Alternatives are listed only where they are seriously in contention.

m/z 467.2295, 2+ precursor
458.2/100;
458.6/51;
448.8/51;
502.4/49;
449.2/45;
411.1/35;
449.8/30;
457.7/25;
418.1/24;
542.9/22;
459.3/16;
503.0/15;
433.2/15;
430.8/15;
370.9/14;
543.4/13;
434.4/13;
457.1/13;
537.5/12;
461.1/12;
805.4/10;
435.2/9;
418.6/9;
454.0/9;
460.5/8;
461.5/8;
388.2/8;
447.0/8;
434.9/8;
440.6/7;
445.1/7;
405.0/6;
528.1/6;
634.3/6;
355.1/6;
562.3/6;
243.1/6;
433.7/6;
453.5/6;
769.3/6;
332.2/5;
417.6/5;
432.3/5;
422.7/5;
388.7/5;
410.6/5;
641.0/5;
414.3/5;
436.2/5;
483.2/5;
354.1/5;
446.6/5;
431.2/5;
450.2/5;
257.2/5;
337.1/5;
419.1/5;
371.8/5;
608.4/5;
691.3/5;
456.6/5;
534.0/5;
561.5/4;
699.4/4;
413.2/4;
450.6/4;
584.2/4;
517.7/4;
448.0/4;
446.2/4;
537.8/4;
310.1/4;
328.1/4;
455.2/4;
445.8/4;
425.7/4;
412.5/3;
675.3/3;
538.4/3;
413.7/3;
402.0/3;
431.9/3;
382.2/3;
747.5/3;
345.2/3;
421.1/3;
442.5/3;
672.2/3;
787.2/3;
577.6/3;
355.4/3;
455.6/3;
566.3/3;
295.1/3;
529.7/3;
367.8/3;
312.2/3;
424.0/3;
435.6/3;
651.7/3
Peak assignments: 332.2 y3 +ANK | 433.2 y4 +T | 562.3 y5 +E | 675.3 y6 +L | 483.2 b4-18 | 769.3 b7-18 | 458.2 p-18(2+)
Proposed peptide: EELETANK [0.95]
Modifications: none | Elemental formula: C38H64N10O17 | Calculated mass: 932.4451 Da | Precursor mass error: -0.7 ppm | Matched intensity: 15% | Bond coverage: 4 of 7 | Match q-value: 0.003 | From protein: DNA topoisomerase 2-beta (Top2b, Q64511) | Protein positions: 23-30 | Protein's organism: Mus musculus | Observed mass: 932.444 Da

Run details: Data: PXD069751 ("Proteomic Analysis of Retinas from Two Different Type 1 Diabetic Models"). Source organism: Mus musculus. Recorded for this sample: material: retina. Proteins were proteolysed with trypsin. The instrument was Orbitrap Eclipse, and the fragmentation method was CID. Fragments were measured at unit resolution, so match them within 0.5 m/z.